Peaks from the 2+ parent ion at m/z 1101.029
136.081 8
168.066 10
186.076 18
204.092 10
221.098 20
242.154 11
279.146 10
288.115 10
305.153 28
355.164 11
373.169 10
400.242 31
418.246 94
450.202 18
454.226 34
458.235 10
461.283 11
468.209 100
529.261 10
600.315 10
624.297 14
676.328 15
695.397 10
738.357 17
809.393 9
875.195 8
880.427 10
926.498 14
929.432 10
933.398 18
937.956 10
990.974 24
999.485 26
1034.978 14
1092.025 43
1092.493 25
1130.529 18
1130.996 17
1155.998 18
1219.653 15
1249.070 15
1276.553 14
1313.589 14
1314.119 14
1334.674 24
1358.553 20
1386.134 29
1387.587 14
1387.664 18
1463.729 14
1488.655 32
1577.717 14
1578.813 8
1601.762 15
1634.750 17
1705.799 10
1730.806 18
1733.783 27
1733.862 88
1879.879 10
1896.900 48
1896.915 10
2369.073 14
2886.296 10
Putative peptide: DVASVQLNVGHVDENGVYTGQ
Confidence in the match: secure, 99%
Formula: C93H145N27O35
Share of listed intensity explained: 43%
Cleavages seen: 12 of 20
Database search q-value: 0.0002
Neutral mass: 2200.043 Da
Peptide ends: one end was not made by the enzyme
Order not shown by the fragments: D1-S4, V5-Q6, N8-V9, G10-V12, G20-Q21
Assignments:
- y4, 468.21
- b17, 1733.86
- precursor-H2O^2, 1092.03
- b5-H2O, 454.23
- y14, 1488.66
- b19^2, 999.49
- precursor-NH3^2, 1092.49
- b19-NH3^2, 990.97
- b13, 1334.67
- y4-H2O, 450.20
- b16, 1634.75
- b12, 1219.65
- y15, 1601.76
- b9, 926.50
- y6, 624.30
- b14, 1463.73
- b4-H2O, 355.16
- y3-NH3, 288.12
- b4, 373.17
- b18-NH3, 1879.88
- b18, 1896.92
- b16-NH3^2, 809.39

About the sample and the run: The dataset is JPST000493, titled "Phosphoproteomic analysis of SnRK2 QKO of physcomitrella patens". Proteins were proteolysed with trypsin. Spectra from TripleTOF 5600.